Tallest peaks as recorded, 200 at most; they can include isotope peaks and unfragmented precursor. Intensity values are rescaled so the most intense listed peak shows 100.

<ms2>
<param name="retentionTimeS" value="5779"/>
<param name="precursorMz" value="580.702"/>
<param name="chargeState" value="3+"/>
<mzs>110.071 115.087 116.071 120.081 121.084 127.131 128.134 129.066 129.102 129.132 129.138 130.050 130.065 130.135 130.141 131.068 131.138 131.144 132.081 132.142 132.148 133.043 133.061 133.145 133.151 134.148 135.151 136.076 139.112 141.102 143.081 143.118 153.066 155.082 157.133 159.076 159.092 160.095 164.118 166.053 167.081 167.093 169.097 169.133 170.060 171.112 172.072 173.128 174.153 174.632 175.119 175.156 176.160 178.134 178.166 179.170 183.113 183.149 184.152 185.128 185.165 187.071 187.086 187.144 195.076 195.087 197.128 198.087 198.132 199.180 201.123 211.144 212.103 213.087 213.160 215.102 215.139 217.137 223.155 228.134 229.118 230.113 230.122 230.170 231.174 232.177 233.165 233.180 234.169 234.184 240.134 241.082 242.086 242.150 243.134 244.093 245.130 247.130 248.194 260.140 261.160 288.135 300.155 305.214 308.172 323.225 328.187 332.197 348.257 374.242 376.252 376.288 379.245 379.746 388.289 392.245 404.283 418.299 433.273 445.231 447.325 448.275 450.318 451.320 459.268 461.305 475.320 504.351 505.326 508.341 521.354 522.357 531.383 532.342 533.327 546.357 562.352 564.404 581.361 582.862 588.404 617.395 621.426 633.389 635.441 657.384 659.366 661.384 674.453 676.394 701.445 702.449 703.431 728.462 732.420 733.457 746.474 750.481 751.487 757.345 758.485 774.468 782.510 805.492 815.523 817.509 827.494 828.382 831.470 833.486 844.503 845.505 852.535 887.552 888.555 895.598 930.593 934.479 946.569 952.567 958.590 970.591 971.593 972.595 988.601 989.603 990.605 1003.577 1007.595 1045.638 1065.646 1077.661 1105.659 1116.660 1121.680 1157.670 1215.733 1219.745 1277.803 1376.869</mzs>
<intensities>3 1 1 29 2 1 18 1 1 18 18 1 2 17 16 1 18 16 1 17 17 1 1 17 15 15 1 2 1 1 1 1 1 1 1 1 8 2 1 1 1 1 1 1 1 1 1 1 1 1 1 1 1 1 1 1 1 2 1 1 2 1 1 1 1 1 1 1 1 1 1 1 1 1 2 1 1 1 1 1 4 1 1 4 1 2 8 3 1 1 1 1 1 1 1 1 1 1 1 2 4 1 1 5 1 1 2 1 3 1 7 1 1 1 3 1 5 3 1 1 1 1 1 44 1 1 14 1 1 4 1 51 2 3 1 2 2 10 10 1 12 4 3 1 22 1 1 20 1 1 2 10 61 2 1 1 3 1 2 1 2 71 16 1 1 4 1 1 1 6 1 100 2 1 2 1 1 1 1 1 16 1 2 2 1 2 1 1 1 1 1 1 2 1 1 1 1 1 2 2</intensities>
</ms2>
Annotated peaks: 451.320 y1, 522.357 y2, 635.441 y3, 782.510 y4, 895.598 y5, 633.389 y9(2+), 376.252 b1, 475.320 b2, 588.404 b3, 703.431 b4, 774.468 b5, 845.505 b6, 958.590 b7, 1105.659 b8, 505.326 y2-17, 827.494 b6-18, 348.257 a1, 447.325 a2, 746.474 a5, 817.509 a6, 930.593 a7, 1077.661 a8, 115.087 internal-AA-28, 143.081 internal-AA, 157.133 internal-AI-28, 159.076 internal-DA-28, 185.128 internal-AI, 185.165 internal-VL-28, 187.071 internal-DA, 201.123 internal-LD-28, 213.160 internal-VL, 229.118 internal-LD, 233.165 internal-IF-28, 261.160 internal-IF, 300.155 internal-LDA, 328.187 internal-VLD, 332.197 internal-AIF, 374.242 internal-IFL, 120.081 imm F, 305.214 intact tag, 127.131 reporter, 128.134 reporter, 129.132 reporter, 129.138 reporter, 130.135 reporter, 130.141 reporter, 131.138 reporter, 131.144 reporter, 132.142 reporter, 132.148 reporter, 133.145 reporter, 133.151 reporter, 134.148 reporter, 135.151 reporter, 121.084 imm F iso1, 230.122 internal-LD iso1, 234.169 internal-IF-28 iso1
Candidates:
  (+304.21)-AVLDAAIFLAK(+304.21) - 99%
PTMs: a TMTpro tag on the N-terminus and a TMTpro tag on K11
Elemental formula: C70[13C]14H140N14[15N]4O20
Calculated mass: 1739.0842 Da
Explained intensity: 78%
Backbone bonds with an ion: 10 of 10
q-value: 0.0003
Neutral mass: 1739.084 Da
Order taken from the database: none
Probable co-eluting peptide: (+304.21)-LLGNMIVIVLGHHLGK(+304.21), charge 4, m/z 581.36; its peaks: 508.341 y2, 531.383 b2, 621.426 y3, 702.449 b4, 758.485 y4, 833.486 b5, 946.569 b6, 952.567 y6, 1045.638 b7, 1065.646 y7, 1277.803 y9, 1376.869 y10

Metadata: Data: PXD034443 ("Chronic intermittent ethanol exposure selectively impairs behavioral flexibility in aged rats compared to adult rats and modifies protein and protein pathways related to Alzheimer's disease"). Derived from Rattus norvegicus. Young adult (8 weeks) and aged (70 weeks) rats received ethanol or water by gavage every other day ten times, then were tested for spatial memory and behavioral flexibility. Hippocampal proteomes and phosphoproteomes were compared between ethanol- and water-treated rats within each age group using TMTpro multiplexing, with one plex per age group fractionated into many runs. Recorded for this sample: material: hippocampus; time: aged (70 weeks old at start); tmt mix: ethanol gavage and water gavage rats; fraction: 20. Digestion protease: trypsin. The experiment used Q Exactive HF as its mass spectrometer.